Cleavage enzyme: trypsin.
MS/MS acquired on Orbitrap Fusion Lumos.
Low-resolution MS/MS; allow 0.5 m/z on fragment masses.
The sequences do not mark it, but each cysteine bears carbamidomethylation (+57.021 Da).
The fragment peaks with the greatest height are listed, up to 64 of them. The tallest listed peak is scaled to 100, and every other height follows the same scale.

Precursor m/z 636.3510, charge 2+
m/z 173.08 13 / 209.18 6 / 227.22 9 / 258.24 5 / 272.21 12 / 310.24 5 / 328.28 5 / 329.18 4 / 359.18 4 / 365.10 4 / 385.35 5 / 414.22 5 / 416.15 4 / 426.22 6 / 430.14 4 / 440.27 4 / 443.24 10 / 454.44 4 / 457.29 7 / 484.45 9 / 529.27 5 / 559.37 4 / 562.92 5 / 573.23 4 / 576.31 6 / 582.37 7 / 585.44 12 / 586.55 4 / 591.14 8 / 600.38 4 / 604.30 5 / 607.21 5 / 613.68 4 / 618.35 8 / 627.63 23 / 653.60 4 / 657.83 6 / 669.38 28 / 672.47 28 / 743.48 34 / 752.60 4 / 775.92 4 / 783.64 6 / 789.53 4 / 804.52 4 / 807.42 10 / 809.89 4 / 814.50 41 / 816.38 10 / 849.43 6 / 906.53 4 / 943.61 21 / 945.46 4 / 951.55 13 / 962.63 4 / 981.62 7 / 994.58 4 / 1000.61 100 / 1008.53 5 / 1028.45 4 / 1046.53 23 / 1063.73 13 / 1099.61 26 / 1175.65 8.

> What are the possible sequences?
1. TAVGEAASTVIPR, 99%

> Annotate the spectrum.
ion	m/z
y3+	385.35
y4+	484.45
y5+	585.44
y6+	672.47
y7+	743.48
y8+	814.50
y9+	943.61
y10+	1000.61
y11+	1099.61
b2+	173.08
b6+	529.27
b7+	600.38
b5-H2O+	440.27
b7-H2O+	582.37
b8-H2O+	669.38
y2+ or b3+	272.21
parent-H2O++	627.63
y5+ isotope	586.55

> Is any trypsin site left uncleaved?
There are none.

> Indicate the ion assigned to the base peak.
m/z 1000.61 represents y10+, namely the last 10 residues (GEAASTVIPR), charge 1+.

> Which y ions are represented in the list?
y3, y4, y5, y6, y7, y8, y9, y10 and y11.

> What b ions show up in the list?
b2, b6 and b7.